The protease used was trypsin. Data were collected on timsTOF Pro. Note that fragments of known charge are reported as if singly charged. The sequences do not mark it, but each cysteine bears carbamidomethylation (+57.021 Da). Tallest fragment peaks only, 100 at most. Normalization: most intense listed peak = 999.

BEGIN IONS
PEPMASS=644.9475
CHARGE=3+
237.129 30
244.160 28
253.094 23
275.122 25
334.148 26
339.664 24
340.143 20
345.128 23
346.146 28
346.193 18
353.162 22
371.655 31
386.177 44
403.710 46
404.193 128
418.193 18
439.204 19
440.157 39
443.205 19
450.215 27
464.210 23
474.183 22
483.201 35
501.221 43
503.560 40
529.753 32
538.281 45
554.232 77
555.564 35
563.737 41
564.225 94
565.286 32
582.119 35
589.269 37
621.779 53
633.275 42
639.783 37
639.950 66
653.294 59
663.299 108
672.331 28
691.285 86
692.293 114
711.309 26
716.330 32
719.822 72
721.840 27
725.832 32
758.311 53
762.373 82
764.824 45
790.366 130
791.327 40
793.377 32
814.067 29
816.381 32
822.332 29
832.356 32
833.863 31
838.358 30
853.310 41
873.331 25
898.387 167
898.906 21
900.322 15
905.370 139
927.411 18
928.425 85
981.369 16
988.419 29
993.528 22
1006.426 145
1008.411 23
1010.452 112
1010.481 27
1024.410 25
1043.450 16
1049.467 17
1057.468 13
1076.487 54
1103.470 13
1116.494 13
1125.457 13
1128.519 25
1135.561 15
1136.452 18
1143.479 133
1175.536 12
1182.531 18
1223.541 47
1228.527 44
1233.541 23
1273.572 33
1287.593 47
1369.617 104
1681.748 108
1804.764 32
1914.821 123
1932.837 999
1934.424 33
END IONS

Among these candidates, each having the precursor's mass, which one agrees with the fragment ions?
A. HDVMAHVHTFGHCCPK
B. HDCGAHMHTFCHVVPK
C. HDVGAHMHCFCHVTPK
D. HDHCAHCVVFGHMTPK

Option A. In terms of matched b and y ions, the counts are 19 for A, 2 for B, 2 for C and 2 for D.

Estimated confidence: 0.99
Fragment annotation:
1932.84 → prec
898.39 → y15^2
1006.43 → y8
905.37 → y7
1143.48 → y9
790.37 → b7
404.19 → y3
1010.45 → b9-H2O
663.30 → a6
1369.62 → b12
564.23 → y4
691.29 → b6
762.37 → a7
554.23 → b5
621.78 → y10^2
758.31 → y6
563.74 → y9-NH3^2
483.20 → b4
725.83 → y12^2
832.36 → y14-NH3^2
988.42 → y8-H2O
346.15 → b6^2
334.15 → b3-H2O
464.21 → b8^2
253.09 → b2
340.14 → internal MAH
443.21 → internal HTFG
927.41 → b8
1125.46 → y9-H2O
1175.54 → b10